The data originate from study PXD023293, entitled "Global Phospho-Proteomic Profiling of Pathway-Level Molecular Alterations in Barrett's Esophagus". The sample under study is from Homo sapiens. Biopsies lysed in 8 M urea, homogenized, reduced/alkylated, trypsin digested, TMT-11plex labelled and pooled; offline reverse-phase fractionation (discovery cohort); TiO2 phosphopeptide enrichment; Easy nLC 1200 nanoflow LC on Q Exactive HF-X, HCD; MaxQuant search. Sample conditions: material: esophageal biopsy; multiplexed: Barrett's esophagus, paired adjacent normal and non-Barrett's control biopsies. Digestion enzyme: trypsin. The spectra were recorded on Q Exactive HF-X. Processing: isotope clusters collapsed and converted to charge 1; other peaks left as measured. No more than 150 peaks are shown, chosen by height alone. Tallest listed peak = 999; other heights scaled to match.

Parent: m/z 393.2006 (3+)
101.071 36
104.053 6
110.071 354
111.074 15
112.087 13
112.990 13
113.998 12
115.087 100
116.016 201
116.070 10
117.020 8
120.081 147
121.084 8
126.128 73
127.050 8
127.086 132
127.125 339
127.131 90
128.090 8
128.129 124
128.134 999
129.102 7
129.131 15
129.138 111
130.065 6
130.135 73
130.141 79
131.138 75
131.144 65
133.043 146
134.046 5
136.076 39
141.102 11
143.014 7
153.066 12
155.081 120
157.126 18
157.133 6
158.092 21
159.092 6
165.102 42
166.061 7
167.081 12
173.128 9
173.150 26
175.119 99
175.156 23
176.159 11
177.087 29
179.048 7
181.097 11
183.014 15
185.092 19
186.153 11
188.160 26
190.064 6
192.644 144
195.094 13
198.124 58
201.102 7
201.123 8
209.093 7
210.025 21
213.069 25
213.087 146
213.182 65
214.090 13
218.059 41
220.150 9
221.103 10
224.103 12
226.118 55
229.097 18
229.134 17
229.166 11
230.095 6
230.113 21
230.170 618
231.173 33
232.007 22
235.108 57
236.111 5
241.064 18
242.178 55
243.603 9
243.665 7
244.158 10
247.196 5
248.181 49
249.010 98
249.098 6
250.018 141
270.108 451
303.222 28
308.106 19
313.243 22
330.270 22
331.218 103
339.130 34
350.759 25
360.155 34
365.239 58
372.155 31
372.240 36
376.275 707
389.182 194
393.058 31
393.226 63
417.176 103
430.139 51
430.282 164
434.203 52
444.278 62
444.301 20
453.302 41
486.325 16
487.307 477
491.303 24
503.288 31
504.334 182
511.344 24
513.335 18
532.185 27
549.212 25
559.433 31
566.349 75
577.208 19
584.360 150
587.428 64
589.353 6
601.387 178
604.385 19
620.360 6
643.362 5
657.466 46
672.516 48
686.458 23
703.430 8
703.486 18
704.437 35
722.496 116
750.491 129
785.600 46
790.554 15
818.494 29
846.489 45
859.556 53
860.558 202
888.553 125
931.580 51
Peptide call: GPDFC(cam)PQK(tmt)
Assignment confidence: confident, 99%
Formula: C49[13C]4H81N12[15N]O15S; Calculated mass: 1176.5800 Da; Error: -0.1 ppm; Bond coverage: 6 of 7; Taxon: Homo sapiens; Measured neutral mass: 1176.580 Da; Residues the ladder does not order: G1-P2
Fragment assignments:
y1+ 376.275
y2+ 504.334
y3+ 601.387
b2+ 155.081
b3+ 270.108
b4+ 417.176
b5+ 577.208
y2-H2O+ 486.325
y2-NH3+ 487.307
y2-NH3++ 244.158
y3-NH3+ 584.360
a4+ 389.182
a5+ 549.212
internal PDF 360.155
imm Q 101.071
imm F 120.081
imm C(cam) 133.043
cleaved tag 230.170
reporter 126.128
reporter 127.125
reporter 127.131
reporter 128.129
reporter 128.134
reporter 129.131
reporter 129.138
reporter 130.135
reporter 130.141
reporter 131.138
reporter 131.144
imm F isotope 121.084
imm C(cam) isotope 134.046
cleaved tag isotope 231.173